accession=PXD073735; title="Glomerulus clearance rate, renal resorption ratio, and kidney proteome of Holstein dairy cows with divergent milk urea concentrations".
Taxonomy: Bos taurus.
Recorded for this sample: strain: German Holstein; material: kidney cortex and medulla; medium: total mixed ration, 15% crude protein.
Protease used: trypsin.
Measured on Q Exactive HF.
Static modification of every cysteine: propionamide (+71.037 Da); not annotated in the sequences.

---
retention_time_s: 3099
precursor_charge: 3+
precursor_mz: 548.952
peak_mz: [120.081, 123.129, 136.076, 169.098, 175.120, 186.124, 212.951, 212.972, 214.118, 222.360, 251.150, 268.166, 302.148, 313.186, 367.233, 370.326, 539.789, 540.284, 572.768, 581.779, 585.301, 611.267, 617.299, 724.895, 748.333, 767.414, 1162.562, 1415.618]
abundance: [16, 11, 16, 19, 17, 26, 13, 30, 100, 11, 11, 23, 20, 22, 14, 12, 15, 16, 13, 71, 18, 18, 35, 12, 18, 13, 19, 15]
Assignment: VNVVAPGFIHTDM[+15.9949]TK
Posterior probability: 0.90
Other candidates: none close
Mods: oxidation on M13
Theoretical neutral mass: 1643.8341 Da
Cleavages seen: 6 of 14
Source protein: 3-oxoacyl-[acyl-carrier-protein] reductase (CBR4, A4IFA7)
Protein's organism: Bos taurus
Residues whose order the peaks leave open: V1-N2, P6-I9, T11-K15
Explained peaks:
120.081  Imm-F
169.098  int AP
186.124  a2
214.118  b2
251.150  int IH
268.166  int VAP
302.148  int PGF
313.186  b3
367.233  int VVAP
572.768  y10-H2O²⁺
581.779  y10²⁺
585.301  y11-CH4SO²⁺
611.267  y5
617.299  y11²⁺
748.333  y6
767.414  b8-NH3
1162.562  y10